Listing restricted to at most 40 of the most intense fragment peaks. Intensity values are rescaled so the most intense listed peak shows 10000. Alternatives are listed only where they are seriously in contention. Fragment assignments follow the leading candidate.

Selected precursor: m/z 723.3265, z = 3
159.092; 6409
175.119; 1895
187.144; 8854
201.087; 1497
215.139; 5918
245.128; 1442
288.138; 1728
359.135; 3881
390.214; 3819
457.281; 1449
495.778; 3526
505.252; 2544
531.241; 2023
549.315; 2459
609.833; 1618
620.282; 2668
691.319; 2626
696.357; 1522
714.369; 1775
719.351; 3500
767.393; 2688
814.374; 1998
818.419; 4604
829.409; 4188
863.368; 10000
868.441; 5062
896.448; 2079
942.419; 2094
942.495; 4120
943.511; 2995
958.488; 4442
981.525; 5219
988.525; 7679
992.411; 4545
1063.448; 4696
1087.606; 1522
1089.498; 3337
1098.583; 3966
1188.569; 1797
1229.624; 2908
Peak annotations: 159.092 -> imm(W) | 245.128 -> b2 | 359.135 -> internal GDW | 390.214 -> y3 | 457.281 -> b4 | 691.319 -> y5 | 863.368 -> y7 | 958.488 -> b9 | 992.411 -> y8 | 1063.448 -> y9
Match: FPIVSIEDGM(ox)AEGDWDGWK
Est. probability: 90%
Elemental formula: C98H138N22O32S | Theoretical neutral mass: 2166.9568 Da | Share of listed intensity explained: 31% | Backbone bonds with an ion: 8 of 18 | From protein: Enolase (eno, Q0KCE2) | Organism: Cupriavidus necator | Measured neutral mass: 2166.958 Da | Stretches of unproven order: F1-P2, I3-V4, S5-G9, G13-D14, W15-D16, G17-K19
Apparently also in the isolation window: TLMGVISFYDVAK (2+, m/z 722.38): 215.139 -> b2 | 829.409 -> y7 | 942.495 -> y8 | 1098.583 -> y10 | 1229.624 -> y11

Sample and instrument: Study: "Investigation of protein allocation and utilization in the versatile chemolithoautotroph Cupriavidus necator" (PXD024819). Material from Cupriavidus necator H16 was analysed. Experimental condition: strain: H16 (DSM 428); genome: GCA_000009285.2; material: whole cells; setting: chemostat steady state; medium: minimal medium, ammonium limitation (fructose carbon source); dilution rate: 0.25 per hour. The protease here was trypsin. Spectra were acquired by HCD fragmentation; the instrument was Q Exactive HF.